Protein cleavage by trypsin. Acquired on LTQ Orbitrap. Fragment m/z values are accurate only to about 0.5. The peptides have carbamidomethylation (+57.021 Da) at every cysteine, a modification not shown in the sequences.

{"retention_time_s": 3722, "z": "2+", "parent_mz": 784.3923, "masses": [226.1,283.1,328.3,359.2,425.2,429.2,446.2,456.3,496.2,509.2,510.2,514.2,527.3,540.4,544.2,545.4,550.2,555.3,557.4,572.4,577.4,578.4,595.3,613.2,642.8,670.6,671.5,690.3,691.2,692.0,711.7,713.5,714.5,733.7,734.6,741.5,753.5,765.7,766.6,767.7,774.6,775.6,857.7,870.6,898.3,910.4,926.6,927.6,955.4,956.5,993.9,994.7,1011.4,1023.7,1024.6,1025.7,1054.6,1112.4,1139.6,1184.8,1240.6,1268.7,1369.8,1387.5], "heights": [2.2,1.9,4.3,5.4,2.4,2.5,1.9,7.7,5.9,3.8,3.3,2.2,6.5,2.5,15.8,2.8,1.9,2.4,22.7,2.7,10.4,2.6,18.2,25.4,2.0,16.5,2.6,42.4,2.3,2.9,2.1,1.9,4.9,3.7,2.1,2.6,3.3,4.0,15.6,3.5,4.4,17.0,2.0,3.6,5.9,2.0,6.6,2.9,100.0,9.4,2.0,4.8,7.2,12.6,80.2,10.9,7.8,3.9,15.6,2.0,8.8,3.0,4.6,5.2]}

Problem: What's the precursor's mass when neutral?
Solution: The calculation (m/z − 1.00728) × 2 returns 1566.770 Da.

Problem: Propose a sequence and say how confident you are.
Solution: {"GQNEDPGSLLTQFR[Label:13C(6)]": 0.99}

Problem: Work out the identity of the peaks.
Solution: y2 328.3, y3 456.3, y4 557.4, y5 670.6, y7 870.6, y9 1024.6, y10 1139.6, y11 1268.7, y12^2+ 692.0, b4 429.2, b5 544.2, b9 898.3, b10 1011.4, b11 1112.4, b12 1240.6, y6-NH3 766.6, y8-NH3 910.4, b3-NH3 283.1, b5-NH3 527.3, a6 613.2, precursor-H2O^2+ 775.6, y5 13C 671.5, y6-NH3 13C 767.7, y9 13C 1025.7

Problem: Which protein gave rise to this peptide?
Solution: Amino acid transporter heavy chain SLC3A2 (Slc3a2, P10852), residues 404 to 417.

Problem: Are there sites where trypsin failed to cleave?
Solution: Zero.